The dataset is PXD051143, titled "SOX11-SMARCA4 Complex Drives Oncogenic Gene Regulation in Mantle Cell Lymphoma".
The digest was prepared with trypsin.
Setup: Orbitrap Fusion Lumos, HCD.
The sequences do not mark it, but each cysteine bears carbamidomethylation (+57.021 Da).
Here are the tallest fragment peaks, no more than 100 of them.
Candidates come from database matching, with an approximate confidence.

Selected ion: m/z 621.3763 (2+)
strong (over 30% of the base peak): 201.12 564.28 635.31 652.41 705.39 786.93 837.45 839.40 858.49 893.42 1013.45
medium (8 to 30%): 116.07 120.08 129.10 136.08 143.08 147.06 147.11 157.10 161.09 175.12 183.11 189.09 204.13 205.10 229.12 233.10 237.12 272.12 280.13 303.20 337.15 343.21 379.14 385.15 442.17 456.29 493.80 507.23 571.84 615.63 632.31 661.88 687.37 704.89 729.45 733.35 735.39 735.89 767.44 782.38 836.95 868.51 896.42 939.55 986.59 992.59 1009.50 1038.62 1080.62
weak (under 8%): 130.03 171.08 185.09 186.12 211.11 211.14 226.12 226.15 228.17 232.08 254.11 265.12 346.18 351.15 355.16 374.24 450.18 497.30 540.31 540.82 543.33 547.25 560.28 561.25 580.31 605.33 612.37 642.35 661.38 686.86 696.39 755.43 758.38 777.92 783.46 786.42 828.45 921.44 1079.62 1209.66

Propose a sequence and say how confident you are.
VGVKEELLAVGK (99%)

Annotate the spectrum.
- y1 +K, 147.11
- y2 +G, 204.13
- y3 +V, 303.20
- y4 +A, 374.24
- y7 +ELL, 729.45
- y8 +E, 858.49
- y9 +K, 986.59
- y9²⁺, 493.80
- y10²⁺ +V, 543.33
- y11²⁺ +G, 571.84
- b2 +VG, 157.10
- b6, 642.35
- b7 +L, 755.43
- b8 +L, 868.51
- b9 +A, 939.55
- b10 +V, 1038.62
- y2-H2O, 186.12
- a2, 129.10
- a3, 228.17
- precursor-H2O²⁺, 612.37
Probably co-isolated: TMLYTPQEMK (2+, m/z 621.30): b2 233.10, b3 346.18, y5 632.31, y6 733.35, y7 896.42, y8 1009.50